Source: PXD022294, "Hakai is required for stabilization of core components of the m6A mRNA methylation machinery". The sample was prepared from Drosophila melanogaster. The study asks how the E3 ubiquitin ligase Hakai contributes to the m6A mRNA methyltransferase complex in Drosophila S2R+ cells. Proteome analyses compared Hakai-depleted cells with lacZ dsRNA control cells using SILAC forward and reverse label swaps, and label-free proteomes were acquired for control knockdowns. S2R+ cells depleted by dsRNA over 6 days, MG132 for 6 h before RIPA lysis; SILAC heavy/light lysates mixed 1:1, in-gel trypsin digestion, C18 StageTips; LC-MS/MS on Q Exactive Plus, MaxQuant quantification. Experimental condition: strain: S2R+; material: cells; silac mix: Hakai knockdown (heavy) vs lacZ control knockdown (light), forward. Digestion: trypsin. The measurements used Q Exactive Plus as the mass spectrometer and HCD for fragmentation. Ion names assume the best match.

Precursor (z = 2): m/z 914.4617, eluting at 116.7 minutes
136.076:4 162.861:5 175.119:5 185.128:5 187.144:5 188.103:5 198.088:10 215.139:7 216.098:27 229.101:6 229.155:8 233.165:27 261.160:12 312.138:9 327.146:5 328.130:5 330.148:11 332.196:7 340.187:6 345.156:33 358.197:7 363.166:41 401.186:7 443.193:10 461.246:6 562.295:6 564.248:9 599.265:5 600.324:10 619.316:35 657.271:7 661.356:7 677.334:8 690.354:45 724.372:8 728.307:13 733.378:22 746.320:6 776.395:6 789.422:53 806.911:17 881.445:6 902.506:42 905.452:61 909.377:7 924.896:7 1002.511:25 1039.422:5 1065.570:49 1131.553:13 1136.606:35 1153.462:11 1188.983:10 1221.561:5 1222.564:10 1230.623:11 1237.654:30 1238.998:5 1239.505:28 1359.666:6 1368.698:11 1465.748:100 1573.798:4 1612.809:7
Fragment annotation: 1465.75 y14; 905.45 p-18^2; 789.42 y8; 1065.57 y10; 690.35 y7; 902.51 y9; 363.17 b3; 619.32 y6; 1136.61 y11; 345.16 b3-18; 1237.65 y12; 216.10 b2; 733.38 y14^2; 806.91 y15^2; 330.15 int. PMT; 1368.70 y13; 198.09 b2-18; 443.19 b4-17; 564.25 int. PMTAY; 312.14 int. PMT-18; 677.33 int. PMTAYI; 724.37 y14-18^2; 1612.81 y15; 909.38 b8-17; 401.19 int. PMTA; 229.10 int. PM; 746.32 b7-17; 461.25 y4; 562.30 y5; 175.12 y1; 188.10 a2; 136.08 imm(Y)
Proposed sequence: QSFPMTAYIVAGTQASR
Chance of being right: 99%
Mods: none; Formula: C80H126N22O25S; Calculated monoisotopic mass: 1826.8985 Da; Source protein: Glutamate-rich WD repeat-containing protein 1 (l(2)09851, Q8SYL1); Residues: 90-106; Neutral mass: 1826.909 Da; Order taken from the database: Q1-S2, Q14-S16